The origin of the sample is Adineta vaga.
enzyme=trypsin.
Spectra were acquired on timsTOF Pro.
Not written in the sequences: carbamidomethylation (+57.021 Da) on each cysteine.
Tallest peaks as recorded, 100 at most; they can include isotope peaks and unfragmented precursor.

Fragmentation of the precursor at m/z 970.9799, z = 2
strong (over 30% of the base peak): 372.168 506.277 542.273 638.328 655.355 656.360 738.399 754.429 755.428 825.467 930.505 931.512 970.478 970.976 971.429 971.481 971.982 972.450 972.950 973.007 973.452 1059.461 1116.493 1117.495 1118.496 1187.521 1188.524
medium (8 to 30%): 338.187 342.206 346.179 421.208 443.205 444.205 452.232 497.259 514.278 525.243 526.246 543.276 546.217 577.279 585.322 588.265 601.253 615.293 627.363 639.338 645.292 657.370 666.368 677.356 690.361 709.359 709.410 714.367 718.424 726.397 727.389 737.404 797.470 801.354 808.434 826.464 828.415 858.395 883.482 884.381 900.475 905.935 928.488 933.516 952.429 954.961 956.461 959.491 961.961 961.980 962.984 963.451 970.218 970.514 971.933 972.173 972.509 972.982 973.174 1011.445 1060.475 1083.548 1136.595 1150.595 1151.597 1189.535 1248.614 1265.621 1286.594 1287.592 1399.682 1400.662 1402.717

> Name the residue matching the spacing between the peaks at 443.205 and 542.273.
The observed gap, 99.068, agrees with the residue mass of valine (V), 99.068.

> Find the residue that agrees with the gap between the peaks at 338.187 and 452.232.
The two peaks differ by 114.045; this matches asparagine (N), residue mass 114.043.

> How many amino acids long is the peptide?
Its length is 17 residues.

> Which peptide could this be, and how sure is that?
ANWAVLVAGSNGWYNYR
Est. probability: 99%
Other contenders: none

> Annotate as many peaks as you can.
* 338.187 = y2
* 452.232 = y3
* 615.293 = y4
* 858.395 = y6
* 1059.461 = y8
* 1116.493 = y9
* 1187.521 = y10
* 1286.594 = y11
* 1399.682 = y12
* 372.168 = b3
* 443.205 = b4
* 542.273 = b5
* 655.355 = b6
* 754.429 = b7
* 825.467 = b8
* 1083.548 = b11
* 525.243 = b5-NH3
* 638.328 = b6-NH3
* 737.404 = b7-NH3
* 808.434 = b8-NH3
* 514.278 = a5
* 627.363 = a6
* 797.470 = a8
* 961.961 = prec-H2O++
* 970.976 = prec++
* 444.205 = b4 iso1
* 543.276 = b5 iso1
* 656.360 = b6 iso1
* 755.428 = b7 iso1
* 826.464 = b8 iso1
* 971.481 = prec++ iso1
* 971.982 = prec++ iso2
* 1117.495 = y9 iso1
* 1118.496 = y9 iso2
* 1188.524 = y10 iso1
* 1189.535 = y10 iso2
* 1287.592 = y11 iso1